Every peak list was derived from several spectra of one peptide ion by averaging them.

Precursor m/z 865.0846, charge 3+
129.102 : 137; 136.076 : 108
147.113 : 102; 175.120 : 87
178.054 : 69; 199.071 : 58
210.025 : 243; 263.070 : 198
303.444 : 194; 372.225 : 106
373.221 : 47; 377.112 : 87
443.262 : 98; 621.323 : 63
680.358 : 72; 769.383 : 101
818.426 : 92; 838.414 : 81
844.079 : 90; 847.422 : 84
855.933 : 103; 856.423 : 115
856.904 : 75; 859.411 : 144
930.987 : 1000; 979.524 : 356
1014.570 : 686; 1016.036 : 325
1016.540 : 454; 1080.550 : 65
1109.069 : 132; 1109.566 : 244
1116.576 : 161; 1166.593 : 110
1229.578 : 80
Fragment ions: 147.113 y1+, 372.225 y4+, 443.262 y5+, 769.383 y7+, 979.524 y9+, 1116.576 y10+, 680.358 y12++, 818.426 y14++, 930.987 y16++, 1016.036 y18++, 1080.550 y19++, 1109.069 y20++, 263.070 b2+, 377.112 b3+, 129.102 y1-H2O+, 199.071 b2-CH4SO+, 859.411 p-NH3+++, 136.076 Y immonium, 373.221 y4+ isotope, 1016.540 y18++ isotope, 1109.566 y20++ isotope
Possible sequences:
1. M(+15.99)DNGEGLPQYIKDHPIYYAGPAK (confidence 0.99)
Modified residues: oxidation on M1 | Intensity explained: 66% | Order taken from the database: M1-D2, G6-L7, P8-Q9, Y10-I11, K12-D13, P15-I16, G20-A22

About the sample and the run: This one is from Escherichia coli. How were the ions fragmented? By HCD.